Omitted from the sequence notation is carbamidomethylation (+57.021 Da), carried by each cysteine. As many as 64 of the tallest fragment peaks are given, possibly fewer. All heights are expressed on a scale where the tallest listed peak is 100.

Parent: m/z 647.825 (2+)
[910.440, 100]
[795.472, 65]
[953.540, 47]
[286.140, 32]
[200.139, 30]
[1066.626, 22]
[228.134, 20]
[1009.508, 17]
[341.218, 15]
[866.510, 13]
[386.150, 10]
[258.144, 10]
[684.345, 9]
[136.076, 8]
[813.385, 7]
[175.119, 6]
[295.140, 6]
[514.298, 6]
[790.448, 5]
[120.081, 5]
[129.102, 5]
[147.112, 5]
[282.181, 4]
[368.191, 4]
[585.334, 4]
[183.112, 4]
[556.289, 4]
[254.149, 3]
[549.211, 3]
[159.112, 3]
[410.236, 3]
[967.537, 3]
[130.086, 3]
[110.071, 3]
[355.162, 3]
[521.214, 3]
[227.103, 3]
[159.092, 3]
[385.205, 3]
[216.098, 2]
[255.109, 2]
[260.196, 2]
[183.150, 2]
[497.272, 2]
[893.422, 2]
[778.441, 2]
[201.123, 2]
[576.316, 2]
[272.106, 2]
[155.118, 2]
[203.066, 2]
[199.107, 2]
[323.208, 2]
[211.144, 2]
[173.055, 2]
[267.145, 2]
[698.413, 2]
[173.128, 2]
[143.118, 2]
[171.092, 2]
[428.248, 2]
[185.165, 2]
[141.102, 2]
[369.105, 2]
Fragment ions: 175.119 is y1 | 556.289 is y4 | 684.345 is y5 | 813.385 is y6 | 910.440 is y7 | 1009.508 is y8 | 173.055 is b2 | 286.140 is b3 | 385.205 is b4 | 893.422 is y7-NH3 | 258.144 is a3 | 355.162 is int PEQ | 120.081 is imm. F
Best candidate: DGIVPEQFFSR 0.99
Formula: C59H87N15O18
Calculated monoisotopic mass: 1293.6354 Da
Explained intensity: 36%
Observed mass: 1293.635 Da
Residues whose order the peaks leave open: D1-G2, F8-S10

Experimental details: Protease: trypsin. Fragments with a clear isotope pattern were recalculated as singly charged ions.